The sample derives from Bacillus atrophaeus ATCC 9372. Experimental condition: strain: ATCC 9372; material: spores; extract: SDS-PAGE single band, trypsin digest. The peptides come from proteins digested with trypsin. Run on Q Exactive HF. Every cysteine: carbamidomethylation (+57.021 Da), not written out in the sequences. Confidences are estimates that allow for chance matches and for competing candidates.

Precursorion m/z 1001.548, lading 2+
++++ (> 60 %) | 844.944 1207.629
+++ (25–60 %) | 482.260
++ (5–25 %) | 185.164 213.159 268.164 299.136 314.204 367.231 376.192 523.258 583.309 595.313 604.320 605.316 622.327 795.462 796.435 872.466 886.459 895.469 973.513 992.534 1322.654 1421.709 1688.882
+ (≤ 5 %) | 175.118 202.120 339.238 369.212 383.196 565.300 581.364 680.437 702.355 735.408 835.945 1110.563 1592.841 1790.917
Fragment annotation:
- y1+, 175.118
- y4+, 376.192
- y5+, 523.258
- y6+, 622.327
- y7+, 735.408
- y8+, 872.466
- y9+, 973.513
- y10+, 1110.563
- y11+, 1207.629
- y11++, 604.320
- y12+, 1322.654
- y13+, 1421.709
- y15++, 796.435
- y16+, 1688.882
- y16++, 844.944
- y17++, 895.469
- b2+, 213.159
- b3+, 314.204
- b6+, 581.364
- b7+, 680.437
- b8+, 795.462
- y6-NH3+, 605.316
- y11-H2O++, 595.313
- y13-H2O++, 702.355
- y16-H2O++, 835.945
- y17-H2O++, 886.459
- a2+, 185.164
- parent-H2O++, 992.534
- internal-PGL, 268.164
- internal-PGLV, 367.231
- internal-TPGL, 369.212
- internal-PGLVD, 482.260
Potential peptides:
1. LVTPGLVDPHTHLVFGGSR: 99%
Modifications: none | Share of listed intensity explained: 92% | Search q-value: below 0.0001 | Organism: Bacillus atrophaeus | Residues the ladder does not order: L1-V2, G5-L6, G16-S18